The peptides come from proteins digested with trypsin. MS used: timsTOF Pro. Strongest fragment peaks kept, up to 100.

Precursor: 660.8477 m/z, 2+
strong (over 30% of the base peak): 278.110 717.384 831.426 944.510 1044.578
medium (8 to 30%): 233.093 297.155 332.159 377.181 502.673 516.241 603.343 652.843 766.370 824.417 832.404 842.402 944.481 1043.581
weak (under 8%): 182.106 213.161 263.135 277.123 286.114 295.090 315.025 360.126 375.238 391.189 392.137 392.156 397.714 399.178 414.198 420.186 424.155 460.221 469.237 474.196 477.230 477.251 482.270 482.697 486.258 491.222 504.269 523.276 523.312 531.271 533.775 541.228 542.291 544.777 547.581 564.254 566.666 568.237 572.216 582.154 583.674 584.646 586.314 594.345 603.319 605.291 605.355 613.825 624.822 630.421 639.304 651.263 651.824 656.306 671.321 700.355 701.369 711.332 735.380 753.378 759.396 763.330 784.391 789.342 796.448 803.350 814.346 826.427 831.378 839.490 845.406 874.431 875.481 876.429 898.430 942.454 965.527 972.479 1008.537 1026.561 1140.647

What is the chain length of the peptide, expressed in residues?
The peptide has 11 residues.

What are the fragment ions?
278.110 is b2, 375.238 is y3, 377.181 is b3, 486.258 is y4-H2O, 504.269 is y4, 586.314 is y5-NH3, 603.343 is y5, 700.355 is y6-NH3, 717.384 is y6, 831.426 is y7, 944.510 is y8, 1026.561 is y9-NH3, 1043.581 is y9, 1044.578 is y9 iso1

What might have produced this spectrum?
YNVLNNVETVR (near certain)

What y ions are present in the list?
y3, y4, y5, y6, y7, y8 and y9.